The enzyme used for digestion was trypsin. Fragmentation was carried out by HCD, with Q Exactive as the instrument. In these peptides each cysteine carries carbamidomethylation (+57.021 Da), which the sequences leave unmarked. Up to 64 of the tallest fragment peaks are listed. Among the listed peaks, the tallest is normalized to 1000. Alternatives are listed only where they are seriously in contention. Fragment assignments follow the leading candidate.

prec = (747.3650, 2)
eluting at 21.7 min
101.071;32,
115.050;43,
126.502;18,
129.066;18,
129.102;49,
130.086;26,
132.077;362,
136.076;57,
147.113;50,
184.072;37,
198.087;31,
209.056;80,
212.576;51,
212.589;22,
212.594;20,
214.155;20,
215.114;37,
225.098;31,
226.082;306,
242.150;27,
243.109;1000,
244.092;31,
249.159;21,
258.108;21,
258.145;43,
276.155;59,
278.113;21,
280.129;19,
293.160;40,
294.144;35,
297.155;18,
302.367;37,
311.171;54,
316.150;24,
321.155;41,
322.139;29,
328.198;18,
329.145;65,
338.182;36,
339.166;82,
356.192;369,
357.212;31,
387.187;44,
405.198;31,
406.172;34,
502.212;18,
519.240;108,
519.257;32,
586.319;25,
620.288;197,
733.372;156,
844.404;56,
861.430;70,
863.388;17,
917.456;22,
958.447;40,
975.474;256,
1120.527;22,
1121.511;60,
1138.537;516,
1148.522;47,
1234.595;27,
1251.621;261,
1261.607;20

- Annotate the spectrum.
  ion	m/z
y1	147.113
y2	276.155
y3	405.198
y4	519.240
y5	620.288
y6	733.372
y7	861.430
y9	1138.537
y10	1251.621
b2	243.109
b3	356.192
b4	519.257
y1-H2O	129.102
y1-NH3	130.086
y2-H2O	258.145
y3-H2O	387.187
y4-NH3	502.212
y7-NH3	844.404
y9-H2O	1120.527
y9-NH3	1121.511
y10-NH3	1234.595
b2-H2O	225.098
b2-NH3	226.082
b3-H2O	338.182
b3-NH3	339.166
a2	215.114
a3	328.198
int(QI-CO)	214.155
int(QI)	242.150
int(NE)	244.092
int(YN)	278.113
int(YNQ)	406.172
imm(Q)	101.071
imm(Y)	136.076

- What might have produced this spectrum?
  NQIYNQLTNEQ[Deamidated]K (99%)